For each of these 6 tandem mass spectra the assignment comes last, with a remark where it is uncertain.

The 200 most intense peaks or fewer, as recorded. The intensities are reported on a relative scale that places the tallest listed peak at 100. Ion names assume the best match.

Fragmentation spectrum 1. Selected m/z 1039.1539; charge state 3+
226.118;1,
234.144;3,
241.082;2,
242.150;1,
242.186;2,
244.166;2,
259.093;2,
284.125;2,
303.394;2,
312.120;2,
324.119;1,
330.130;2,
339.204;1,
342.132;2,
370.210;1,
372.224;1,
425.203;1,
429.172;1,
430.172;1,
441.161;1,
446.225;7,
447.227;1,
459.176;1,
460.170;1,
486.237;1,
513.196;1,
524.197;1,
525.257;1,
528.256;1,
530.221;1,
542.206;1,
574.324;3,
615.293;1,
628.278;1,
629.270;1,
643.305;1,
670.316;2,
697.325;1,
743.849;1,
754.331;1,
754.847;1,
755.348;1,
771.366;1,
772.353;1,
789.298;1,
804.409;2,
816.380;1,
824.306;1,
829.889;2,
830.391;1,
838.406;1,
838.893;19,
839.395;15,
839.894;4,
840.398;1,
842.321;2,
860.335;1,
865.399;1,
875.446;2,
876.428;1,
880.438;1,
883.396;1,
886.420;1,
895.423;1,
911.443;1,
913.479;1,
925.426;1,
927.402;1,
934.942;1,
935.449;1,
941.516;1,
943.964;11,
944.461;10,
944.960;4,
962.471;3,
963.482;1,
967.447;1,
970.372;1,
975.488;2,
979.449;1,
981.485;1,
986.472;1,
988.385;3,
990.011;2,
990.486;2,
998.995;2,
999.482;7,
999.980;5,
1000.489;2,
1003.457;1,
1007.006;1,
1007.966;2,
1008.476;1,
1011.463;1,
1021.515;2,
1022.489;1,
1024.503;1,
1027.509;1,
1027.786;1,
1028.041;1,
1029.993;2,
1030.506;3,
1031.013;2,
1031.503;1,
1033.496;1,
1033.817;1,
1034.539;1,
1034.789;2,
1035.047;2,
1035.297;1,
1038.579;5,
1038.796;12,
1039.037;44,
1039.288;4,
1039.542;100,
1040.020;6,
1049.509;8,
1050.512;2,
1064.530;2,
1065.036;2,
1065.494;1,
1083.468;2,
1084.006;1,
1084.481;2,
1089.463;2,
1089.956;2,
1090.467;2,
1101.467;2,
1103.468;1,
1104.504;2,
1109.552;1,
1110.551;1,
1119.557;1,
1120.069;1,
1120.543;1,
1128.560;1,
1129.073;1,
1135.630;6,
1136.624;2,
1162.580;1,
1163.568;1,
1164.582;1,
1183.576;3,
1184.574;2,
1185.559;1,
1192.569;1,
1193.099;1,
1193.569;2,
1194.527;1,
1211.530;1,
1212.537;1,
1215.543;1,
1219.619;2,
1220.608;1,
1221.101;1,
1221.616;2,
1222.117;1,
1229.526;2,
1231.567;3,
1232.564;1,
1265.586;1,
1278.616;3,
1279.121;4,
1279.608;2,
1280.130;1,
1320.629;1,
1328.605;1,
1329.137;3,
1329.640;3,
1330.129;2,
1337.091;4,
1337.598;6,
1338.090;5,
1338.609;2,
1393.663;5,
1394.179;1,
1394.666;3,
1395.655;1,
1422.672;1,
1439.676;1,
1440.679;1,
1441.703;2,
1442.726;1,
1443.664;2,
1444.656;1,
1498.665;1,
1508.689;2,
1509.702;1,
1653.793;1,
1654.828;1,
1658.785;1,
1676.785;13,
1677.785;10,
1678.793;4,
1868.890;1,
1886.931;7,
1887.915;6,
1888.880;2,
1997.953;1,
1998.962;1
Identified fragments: 234.14 y2, 446.23 y4, 574.32 y5, 804.41 y7, 875.45 y8, 962.47 y9, 1049.51 y10, 525.26 y10^2+, 1162.58 y11, 1219.62 y12, 1393.66 y13, 697.33 y13^2+, 1508.69 y14, 754.85 y14^2+, 1676.79 y16, 838.89 y16^2+, 895.42 y17^2+, 1886.93 y18, 943.96 y18^2+, 1064.53 y20^2+, 1128.56 y21^2+, 1278.62 y25^2+, 1329.14 y26^2+, 330.13 b3, 459.18 b4, 789.30 b8, 860.34 b9, 988.39 b10, 1101.47 b11, 1229.53 b12, 1439.68 b14, 1658.79 y16-H2O, 829.89 y16-H2O^2+, 886.42 y17-H2O^2+, 1868.89 y18-H2O, 934.94 y18-H2O^2+, 1997.95 y19-NH3, 999.00 y19-H2O^2+, 999.48 y19-NH3^2+, 1119.56 y21-H2O^2+, 1183.58 y23-H2O^2+, 1320.63 y26-NH3^2+, 312.12 b3-H2O, 441.16 b4-H2O, 542.21 b5-H2O, 842.32 b9-H2O, 970.37 b10-H2O, 1083.47 b11-H2O, 1211.53 b12-H2O, 226.12 int QP, 241.08 int EE-H2O, 242.15 int QI, 259.09 int EE, 284.13 int PAD, 339.20 int IQP, 370.21 int QIQ, 628.28 int PADC[Propionamide]GI, 447.23 y4 isotope, 755.35 y14^2+ isotope, 830.39 y16-H2O^2+ isotope, 839.40 y16^2+ isotope, 839.89 y16^2+ 2nd isotope, 840.40 y16^2+ 3rd isotope, 935.45 y18-H2O^2+ isotope, 944.46 y18^2+ isotope, 944.96 y18^2+ 2nd isotope, 963.48 y9 isotope, 999.98 y19-NH3^2+ isotope, 1000.49 y19-NH3^2+ 2nd isotope, 1050.51 y10 isotope, 1065.04 y20^2+ isotope, 1120.07 y21-H2O^2+ isotope, 1212.54 b12-H2O isotope, 1279.12 y25^2+ isotope, 1329.64 y26^2+ isotope, 1394.67 y13 isotope, 1440.68 b14 isotope, 1509.70 y14 isotope, 1677.79 y16 isotope, 1678.79 y16 2nd isotope, 1998.96 y19-NH3 isotope
Assignment: EAEETN[Deamidated]GGAQIQPLPADC[Propionamide]GISSATEKPDSK
Chance of being right: 90%
Next best: none close
Explained intensity: 42%
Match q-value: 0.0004
Observed mass: 3114.440 Da

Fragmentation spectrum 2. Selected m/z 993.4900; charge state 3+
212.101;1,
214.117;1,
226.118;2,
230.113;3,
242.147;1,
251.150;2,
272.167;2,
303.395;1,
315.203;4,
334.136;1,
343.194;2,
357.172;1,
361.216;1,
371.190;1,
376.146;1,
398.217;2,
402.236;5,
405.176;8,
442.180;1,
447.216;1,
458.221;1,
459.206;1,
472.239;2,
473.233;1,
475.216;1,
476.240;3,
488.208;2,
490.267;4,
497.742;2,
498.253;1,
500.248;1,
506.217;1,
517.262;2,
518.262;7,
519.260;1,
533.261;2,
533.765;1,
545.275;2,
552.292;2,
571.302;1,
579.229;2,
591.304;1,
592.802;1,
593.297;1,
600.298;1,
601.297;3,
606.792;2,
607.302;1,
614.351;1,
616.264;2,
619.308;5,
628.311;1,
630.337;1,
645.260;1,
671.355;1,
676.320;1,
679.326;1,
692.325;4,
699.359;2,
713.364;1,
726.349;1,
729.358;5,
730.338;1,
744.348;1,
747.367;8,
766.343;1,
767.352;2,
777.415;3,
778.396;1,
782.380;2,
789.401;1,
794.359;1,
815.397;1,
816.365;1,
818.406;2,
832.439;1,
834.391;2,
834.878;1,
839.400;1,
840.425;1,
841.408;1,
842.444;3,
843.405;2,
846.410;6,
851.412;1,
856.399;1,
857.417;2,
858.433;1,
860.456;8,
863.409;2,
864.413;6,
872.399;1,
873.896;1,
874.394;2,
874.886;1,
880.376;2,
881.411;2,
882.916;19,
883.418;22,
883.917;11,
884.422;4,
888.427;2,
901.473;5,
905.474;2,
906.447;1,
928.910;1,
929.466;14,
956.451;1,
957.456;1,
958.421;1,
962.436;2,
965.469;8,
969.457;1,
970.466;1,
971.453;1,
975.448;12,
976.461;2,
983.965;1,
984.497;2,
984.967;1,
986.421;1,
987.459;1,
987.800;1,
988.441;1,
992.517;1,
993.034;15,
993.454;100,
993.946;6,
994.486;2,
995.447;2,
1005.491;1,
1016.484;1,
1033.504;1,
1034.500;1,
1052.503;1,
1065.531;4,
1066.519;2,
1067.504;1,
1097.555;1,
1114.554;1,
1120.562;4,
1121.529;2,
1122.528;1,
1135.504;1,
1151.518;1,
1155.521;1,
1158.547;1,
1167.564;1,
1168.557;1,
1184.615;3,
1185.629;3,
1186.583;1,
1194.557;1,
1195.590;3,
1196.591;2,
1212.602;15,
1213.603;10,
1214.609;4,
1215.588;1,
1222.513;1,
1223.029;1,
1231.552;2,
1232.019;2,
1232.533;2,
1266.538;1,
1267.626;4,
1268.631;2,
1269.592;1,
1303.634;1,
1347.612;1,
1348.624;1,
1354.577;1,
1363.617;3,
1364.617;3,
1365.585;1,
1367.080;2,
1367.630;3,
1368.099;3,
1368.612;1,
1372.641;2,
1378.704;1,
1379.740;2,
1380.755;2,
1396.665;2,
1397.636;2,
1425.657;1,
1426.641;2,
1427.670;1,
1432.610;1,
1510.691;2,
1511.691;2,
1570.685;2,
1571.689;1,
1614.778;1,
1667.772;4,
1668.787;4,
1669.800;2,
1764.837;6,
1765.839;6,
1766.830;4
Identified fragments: 315.20 y3, 402.24 y4, 517.26 y5, 630.34 y6, 777.42 y7, 905.47 y8, 1120.56 y10, 1267.63 y11, 1396.67 y12, 1667.77 y14, 834.39 y14^2+, 1764.84 y15, 882.92 y15^2+, 956.45 y16^2+, 744.35 b7, 1065.53 b10, 1212.60 b11, 874.39 y15-NH3^2+, 1186.58 y21-NH3^2+, 226.12 b2-H2O, 726.35 b7-H2O, 473.23 int KENT, 518.26 y5 isotope, 883.42 y15^2+ isotope, 883.92 y15^2+ 2nd isotope, 884.42 y15^2+ 3rd isotope, 1213.60 b11 isotope, 1214.61 b11 2nd isotope, 1268.63 y11 isotope, 1668.79 y14 isotope, 1669.80 y14 2nd isotope, 1765.84 y15 isotope, 1766.83 y15 2nd isotope
Assignment: DKENTGVLHAFPPC[Propionamide]EFSQQFLDSPAK selected as M+2
Chance of being right: 90%
Next best: none close
Explained intensity: 27%
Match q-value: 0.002
Observed mass: 2977.448 Da (M+2 peak)

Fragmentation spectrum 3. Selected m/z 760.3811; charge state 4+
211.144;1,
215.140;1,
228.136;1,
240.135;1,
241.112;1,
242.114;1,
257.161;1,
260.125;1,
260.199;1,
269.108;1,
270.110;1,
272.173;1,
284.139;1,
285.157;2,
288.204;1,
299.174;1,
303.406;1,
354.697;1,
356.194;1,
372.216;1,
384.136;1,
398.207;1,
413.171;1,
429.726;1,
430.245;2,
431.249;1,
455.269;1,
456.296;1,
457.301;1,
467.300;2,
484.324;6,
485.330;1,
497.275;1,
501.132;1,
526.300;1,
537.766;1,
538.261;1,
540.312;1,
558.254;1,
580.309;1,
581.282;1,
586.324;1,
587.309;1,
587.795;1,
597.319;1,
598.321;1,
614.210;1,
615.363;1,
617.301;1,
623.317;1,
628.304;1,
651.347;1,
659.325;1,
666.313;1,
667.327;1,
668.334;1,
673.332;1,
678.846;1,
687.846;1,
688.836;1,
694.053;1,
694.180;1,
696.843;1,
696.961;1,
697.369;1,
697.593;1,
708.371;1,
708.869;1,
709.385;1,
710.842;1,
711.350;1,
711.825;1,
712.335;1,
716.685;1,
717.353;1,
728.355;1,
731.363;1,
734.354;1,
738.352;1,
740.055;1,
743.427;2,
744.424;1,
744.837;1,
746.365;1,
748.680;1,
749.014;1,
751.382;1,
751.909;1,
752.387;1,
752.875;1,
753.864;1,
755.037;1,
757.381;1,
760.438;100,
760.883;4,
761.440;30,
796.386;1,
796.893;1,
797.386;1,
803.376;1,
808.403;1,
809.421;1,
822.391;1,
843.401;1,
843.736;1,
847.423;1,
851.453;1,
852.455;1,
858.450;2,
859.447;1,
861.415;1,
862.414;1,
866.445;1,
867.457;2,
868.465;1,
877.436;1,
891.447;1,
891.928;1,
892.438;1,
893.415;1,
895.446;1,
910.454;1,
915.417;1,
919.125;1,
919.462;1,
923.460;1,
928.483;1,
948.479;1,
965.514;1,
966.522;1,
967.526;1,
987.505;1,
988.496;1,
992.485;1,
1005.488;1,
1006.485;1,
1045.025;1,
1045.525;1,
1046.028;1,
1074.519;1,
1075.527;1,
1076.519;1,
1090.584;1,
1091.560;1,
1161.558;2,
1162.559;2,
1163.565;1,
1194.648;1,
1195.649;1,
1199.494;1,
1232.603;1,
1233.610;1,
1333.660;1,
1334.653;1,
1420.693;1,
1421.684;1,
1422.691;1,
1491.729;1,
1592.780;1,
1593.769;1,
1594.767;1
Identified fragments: 430.25 y3, 615.36 y5, 743.43 y7, 372.22 y7^2+, 858.45 y8, 429.73 y8^2+, 987.51 y9, 1074.52 y10, 537.77 y10^2+, 1161.56 y11, 581.28 y11^2+, 1232.60 y12, 1333.66 y13, 667.33 y13^2+, 1420.69 y14, 710.84 y14^2+, 1491.73 y15, 746.37 y15^2+, 1592.78 y16, 796.89 y16^2+, 1045.03 y22^2+, 285.16 b3, 356.19 b4, 455.27 b5, 659.33 b7, 822.39 b8, 587.80 b12-NH3^2+, 895.45 b19-NH3^2+, 257.16 a3, 242.11 int PGS, 260.13 int TAS, 299.17 int VQA, 398.21 int PGSGV, 497.28 int PGSGVV, 431.25 y3 isotope, 711.35 y14^2+ isotope, 859.45 y8 isotope, 1045.53 y22^2+ isotope, 1046.03 y22^2+ 2nd isotope, 1075.53 y10 isotope, 1162.56 y11 isotope, 1163.57 y11 2nd isotope, 1233.61 y12 isotope, 1334.65 y13 isotope, 1421.68 y14 isotope, 1422.69 y14 2nd isotope
Assignment: GVQAVM[Oxidation]GYKPGSGVVTASTASSEN[Deamidated]GAGKPWK
Chance of being right: 99%
Next best: none close
Explained intensity: 16%
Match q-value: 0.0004
Observed mass: 3037.495 Da

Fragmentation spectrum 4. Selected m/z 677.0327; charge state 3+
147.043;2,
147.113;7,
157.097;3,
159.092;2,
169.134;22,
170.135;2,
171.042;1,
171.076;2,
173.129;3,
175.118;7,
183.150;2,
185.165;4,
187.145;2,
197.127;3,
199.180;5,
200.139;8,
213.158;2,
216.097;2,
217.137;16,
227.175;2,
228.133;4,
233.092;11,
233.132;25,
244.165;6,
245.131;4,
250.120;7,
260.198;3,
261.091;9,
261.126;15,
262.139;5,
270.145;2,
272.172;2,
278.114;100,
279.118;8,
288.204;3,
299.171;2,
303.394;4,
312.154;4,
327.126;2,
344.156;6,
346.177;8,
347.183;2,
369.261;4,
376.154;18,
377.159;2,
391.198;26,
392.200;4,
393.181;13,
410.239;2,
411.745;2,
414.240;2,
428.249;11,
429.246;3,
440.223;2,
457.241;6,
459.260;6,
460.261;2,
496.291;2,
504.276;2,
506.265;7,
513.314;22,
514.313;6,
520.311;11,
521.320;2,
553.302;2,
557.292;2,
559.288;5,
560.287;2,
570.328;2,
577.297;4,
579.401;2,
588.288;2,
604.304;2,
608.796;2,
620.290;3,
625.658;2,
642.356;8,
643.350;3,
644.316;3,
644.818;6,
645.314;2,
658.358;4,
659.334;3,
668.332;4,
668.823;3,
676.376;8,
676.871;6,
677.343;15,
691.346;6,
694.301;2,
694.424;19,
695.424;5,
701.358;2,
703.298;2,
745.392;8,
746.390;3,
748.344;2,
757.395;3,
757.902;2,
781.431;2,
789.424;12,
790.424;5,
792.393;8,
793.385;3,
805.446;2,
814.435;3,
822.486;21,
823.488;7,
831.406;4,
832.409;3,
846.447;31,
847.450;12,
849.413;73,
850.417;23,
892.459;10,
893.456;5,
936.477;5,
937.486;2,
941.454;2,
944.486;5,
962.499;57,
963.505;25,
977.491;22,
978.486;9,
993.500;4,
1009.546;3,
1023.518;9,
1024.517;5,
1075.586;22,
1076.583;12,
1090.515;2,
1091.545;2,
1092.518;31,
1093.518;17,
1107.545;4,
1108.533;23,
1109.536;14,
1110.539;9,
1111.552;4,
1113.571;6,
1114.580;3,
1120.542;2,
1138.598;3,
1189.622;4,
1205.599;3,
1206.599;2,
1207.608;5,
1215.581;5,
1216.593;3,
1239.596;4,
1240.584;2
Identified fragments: 147.11 y1, 260.20 y2, 520.31 y4, 789.42 y7, 936.48 y8, 1023.52 y9, 1207.61 y11, 604.30 y11^2+, 668.33 y12^2+, 213.16 b2, 369.26 b3, 579.40 b5, 694.42 b6, 822.49 b7, 411.75 b7^2+, 1092.52 y10-H2O, 659.33 y12-H2O^2+, 805.45 b7-NH3, 1075.59 b10-H2O, 185.17 a2, 695.42 b6 isotope, 790.42 y7 isotope, 823.49 b7 isotope, 937.49 y8 isotope, 1024.52 y9 isotope, 1076.58 b10-H2O isotope, 1093.52 y10-H2O isotope
Assignment: VIRPLDQPSSFD[Dehydrated]ATPYIK
Chance of being right: 50%
Next best: VIRPLDQPSSFDAT[Dehydrated]PYIK 35%
Too few site-determining ions to place the modification firmly.
Observed mass: 2028.076 Da

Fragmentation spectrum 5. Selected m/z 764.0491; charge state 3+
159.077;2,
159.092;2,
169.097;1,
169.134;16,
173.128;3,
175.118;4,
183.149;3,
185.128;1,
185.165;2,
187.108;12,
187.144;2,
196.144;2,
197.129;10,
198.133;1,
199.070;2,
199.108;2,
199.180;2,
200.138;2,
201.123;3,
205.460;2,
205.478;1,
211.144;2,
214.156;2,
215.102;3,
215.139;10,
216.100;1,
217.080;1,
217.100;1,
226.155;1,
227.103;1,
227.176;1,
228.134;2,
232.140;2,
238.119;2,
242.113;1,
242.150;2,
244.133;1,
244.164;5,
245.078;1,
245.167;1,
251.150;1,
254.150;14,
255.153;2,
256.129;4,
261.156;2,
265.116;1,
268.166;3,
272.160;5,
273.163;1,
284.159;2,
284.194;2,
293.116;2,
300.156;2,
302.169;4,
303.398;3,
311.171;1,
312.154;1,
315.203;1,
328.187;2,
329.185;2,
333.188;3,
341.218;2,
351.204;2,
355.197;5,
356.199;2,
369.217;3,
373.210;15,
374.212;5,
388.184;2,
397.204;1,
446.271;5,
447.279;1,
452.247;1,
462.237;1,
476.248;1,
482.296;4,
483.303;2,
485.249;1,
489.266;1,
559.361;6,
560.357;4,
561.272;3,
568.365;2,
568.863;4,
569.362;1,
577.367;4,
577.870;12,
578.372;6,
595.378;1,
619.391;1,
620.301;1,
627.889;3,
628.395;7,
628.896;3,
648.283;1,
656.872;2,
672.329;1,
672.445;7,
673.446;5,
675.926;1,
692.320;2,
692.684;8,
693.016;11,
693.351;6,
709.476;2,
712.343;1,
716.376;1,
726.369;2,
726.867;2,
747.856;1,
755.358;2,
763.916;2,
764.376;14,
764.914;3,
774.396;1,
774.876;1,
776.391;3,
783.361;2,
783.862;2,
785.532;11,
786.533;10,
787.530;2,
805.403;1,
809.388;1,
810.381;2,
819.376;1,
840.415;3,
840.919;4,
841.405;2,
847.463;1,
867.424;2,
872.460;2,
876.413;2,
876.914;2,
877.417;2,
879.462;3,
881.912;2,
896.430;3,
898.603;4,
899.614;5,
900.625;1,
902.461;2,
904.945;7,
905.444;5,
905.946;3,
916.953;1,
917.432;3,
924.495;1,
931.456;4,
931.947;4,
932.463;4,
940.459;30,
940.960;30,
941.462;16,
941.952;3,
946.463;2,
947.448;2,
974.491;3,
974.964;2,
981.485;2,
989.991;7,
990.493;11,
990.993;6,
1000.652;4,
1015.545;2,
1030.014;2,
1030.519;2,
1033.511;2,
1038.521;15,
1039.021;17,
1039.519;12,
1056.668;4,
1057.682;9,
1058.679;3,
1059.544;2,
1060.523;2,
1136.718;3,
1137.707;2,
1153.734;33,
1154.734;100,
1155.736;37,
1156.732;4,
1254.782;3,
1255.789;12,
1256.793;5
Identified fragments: 244.16 y2, 315.20 y3, 1033.51 y10, 726.37 y14^2+, 840.42 y16^2+, 904.95 y17^2+, 940.46 y18^2+, 989.99 y19^2+, 1038.52 y20^2+, 692.68 y20^3+, 215.10 b2, 312.15 b3, 226.16 y2-H2O, 896.43 y17-NH3^2+, 931.46 y18-H2O^2+, 981.49 y19-NH3^2+, 1030.01 y20-NH3^2+, 187.11 a2, 284.16 a3, 245.17 y2 isotope, 693.02 y20^3+ isotope, 693.35 y20^3+ 2nd isotope, 726.87 y14^2+ isotope, 840.92 y16^2+ isotope, 905.44 y17^2+ isotope, 905.95 y17^2+ 2nd isotope, 940.96 y18^2+ isotope, 941.46 y18^2+ 2nd isotope, 990.49 y19^2+ isotope, 990.99 y19^2+ 2nd isotope, 1030.52 y20-NH3^2+ isotope, 1039.02 y20^2+ isotope, 1039.52 y20^2+ 2nd isotope
Assignment: DVPVAEEVSALFAGELNPVAPK plus a calcium ion in place of two protons (+37.947 Da), site not determined
Chance of being right: 15%
Next best: LFWYQVHFDM[Oxidation]HVRTHTR selected as M+1 15%; something else 70%
The fragments do not clearly separate these candidates.
Observed mass: 2289.125 Da

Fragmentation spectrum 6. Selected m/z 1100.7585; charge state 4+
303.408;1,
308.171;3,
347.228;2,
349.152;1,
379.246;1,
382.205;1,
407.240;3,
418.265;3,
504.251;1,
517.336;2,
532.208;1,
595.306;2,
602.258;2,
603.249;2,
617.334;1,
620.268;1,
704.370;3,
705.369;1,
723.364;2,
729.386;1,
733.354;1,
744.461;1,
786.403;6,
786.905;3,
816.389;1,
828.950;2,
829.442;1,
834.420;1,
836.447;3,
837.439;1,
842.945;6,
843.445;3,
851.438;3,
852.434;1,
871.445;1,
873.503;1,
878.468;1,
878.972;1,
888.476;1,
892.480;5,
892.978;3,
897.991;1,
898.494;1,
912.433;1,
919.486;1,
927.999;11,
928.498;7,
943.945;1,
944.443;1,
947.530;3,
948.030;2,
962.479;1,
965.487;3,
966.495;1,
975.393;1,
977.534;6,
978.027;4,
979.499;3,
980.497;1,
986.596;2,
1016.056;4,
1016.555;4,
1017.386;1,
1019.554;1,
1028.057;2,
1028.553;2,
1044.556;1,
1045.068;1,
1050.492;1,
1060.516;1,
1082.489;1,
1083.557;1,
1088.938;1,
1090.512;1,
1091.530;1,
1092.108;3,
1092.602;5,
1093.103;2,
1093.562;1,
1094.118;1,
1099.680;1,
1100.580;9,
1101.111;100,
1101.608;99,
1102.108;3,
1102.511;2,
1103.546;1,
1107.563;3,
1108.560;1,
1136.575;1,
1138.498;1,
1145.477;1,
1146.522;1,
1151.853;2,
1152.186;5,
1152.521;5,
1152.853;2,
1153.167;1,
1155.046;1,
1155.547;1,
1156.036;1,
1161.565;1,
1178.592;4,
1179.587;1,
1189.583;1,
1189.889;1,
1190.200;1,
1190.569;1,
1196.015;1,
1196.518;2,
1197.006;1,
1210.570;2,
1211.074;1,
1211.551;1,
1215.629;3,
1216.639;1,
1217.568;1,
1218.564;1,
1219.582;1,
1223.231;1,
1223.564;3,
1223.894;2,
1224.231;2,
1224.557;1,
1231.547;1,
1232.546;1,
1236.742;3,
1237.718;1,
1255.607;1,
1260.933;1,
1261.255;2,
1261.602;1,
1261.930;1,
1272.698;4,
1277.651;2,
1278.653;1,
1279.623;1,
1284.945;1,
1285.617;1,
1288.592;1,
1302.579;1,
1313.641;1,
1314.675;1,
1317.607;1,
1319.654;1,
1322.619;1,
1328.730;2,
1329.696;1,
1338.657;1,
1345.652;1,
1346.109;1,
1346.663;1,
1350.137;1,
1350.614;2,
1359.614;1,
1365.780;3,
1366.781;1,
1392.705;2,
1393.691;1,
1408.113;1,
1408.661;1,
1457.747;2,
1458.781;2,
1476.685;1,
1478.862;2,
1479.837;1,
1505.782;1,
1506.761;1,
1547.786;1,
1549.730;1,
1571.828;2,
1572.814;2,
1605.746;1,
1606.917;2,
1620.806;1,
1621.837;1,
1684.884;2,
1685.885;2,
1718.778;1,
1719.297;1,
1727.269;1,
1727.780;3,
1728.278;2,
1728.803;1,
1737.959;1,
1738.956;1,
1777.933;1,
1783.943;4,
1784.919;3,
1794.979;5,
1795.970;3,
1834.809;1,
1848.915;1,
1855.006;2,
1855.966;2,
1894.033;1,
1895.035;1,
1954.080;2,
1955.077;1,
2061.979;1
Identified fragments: 504.25 y4, 617.33 y5, 704.37 y6, 851.44 y7, 979.50 y8, 1107.56 y9, 1178.59 y10, 1277.65 y11, 1392.71 y12, 1505.78 y13, 1620.81 y14, 943.95 y16^2+, 1155.05 y20^2+, 1350.14 y23^2+, 1549.73 y26^2+, 1727.27 y29^2+, 1151.85 y29^3+, 1223.23 y31^3+, 1260.93 y32^3+, 1322.62 y34^3+, 620.27 b6, 733.35 b7, 1044.56 b10, 834.42 y7-NH3, 962.48 y8-NH3, 1090.51 y9-NH3, 1161.57 y10-NH3, 1146.52 y20-NH3^2+, 1210.57 y21-NH3^2+, 1718.78 y29-NH3^2+, 532.21 b5-NH3, 602.26 b6-H2O, 603.25 b6-NH3, 816.39 b8-H2O, 1285.62 b12-NH3, 349.15 int AYN, 705.37 y6 isotope, 852.43 y7 isotope, 944.44 y16^2+ isotope, 980.50 y8 isotope, 1108.56 y9 isotope, 1152.19 y29^3+ isotope, 1152.52 y29^3+ 2nd isotope, 1152.85 y29^3+ 3rd isotope, 1155.55 y20^2+ isotope, 1179.59 y10 isotope, 1211.07 y21-NH3^2+ isotope, 1223.56 y31^3+ isotope, 1223.89 y31^3+ 2nd isotope, 1224.23 y31^3+ 3rd isotope, 1278.65 y11 isotope, 1727.78 y29^2+ isotope, 1728.28 y29^2+ 2nd isotope
Assignment: EAAYNAITLPEEFHDFDQPLPDLDDIDVAQQFSLNQSR with a potassium ion in place of a proton (+37.956 Da); the site is not settled
Chance of being right: 40%
Next best: something else 60%
Observed mass: 4399.005 Da

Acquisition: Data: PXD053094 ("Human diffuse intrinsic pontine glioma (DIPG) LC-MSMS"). Organism(s): Homo sapiens. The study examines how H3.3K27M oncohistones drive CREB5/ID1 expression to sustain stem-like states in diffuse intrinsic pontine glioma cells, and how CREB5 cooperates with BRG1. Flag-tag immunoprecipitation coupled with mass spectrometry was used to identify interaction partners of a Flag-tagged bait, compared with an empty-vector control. The peptides result from digestion with trypsin. Fragmentation was carried out by HCD, with Q Exactive HF as the instrument.